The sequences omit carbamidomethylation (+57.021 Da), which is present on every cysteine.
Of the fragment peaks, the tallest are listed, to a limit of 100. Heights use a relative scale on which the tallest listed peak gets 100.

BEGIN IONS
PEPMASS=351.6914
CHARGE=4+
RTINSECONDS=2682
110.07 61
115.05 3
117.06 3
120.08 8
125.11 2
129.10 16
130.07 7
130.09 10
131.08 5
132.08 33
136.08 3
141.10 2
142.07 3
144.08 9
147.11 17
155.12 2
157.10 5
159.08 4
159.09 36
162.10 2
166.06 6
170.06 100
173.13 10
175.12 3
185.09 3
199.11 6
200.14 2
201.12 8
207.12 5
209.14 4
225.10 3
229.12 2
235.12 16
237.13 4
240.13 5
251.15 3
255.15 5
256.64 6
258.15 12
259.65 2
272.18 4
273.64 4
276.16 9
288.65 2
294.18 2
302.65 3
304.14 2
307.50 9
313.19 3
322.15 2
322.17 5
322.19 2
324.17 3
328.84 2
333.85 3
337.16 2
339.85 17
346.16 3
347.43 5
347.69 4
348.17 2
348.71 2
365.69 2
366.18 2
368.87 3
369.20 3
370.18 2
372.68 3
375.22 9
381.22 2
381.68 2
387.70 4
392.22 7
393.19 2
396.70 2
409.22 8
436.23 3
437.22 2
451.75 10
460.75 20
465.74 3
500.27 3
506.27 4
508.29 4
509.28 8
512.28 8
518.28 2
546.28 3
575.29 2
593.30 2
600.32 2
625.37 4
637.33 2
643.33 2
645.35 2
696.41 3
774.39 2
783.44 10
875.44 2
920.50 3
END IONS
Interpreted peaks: y1 (147.11) | y2 (276.16) | y3 (375.22) | y4 (512.28) | y4 2+ (256.64) | y5 (625.37) | y5 2+ (313.19) | y6 (696.41) | y6 2+ (348.71) | y7 (783.44) | y7 2+ (392.22) | y8 (920.50) | y8 2+ (460.75) | y8 3+ (307.50) | y9 2+ (509.28) | y9 3+ (339.85) | y10 3+ (368.87) | y1-H2O (129.10) | y1-NH3 (130.09) | y2-H2O (258.15) | y8-H2O 2+ (451.75) | y9-H2O 2+ (500.27) | a2 (272.18) | prec-NH3 4+ (347.43) | internal SA-CO (131.08) | internal SP-CO (157.10) | internal SA (159.08) | internal LS-CO (173.13) | internal SP (185.09) | internal LS (201.12) | internal PH-CO (207.12) | internal HV-CO (209.14) | internal HS (225.10) | internal VE (229.12) | internal PH (235.12) | internal HV (237.13) | internal LH (251.15) | internal SPH-H2O (304.14) | internal SPH (322.15) | internal ALH (322.19) | internal PHSA (393.19) | internal HSAL (409.22) | internal PHSAL (506.27) | internal PHSALH (643.33) | imm(H) (110.07) | imm(W) (159.09) | prec-NH3 4+ 13C (347.69) | y10 3+ 13C (369.20)
Sequence: WLSPHSALHVEK
Estimated confidence: almost certain, 99%
Molecular formula: C65H98N18O17 | Calculated mass: 1402.7357 Da | Matched intensity: 58% | Protein's organism: Homo sapiens

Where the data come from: The sample comes from Homo sapiens. Experimental condition: material: bladder tissue; method: LC-MS/MS, Q Exactive HF. Protein digestion was performed with trypsin. Tandem mass spectra were obtained by HCD.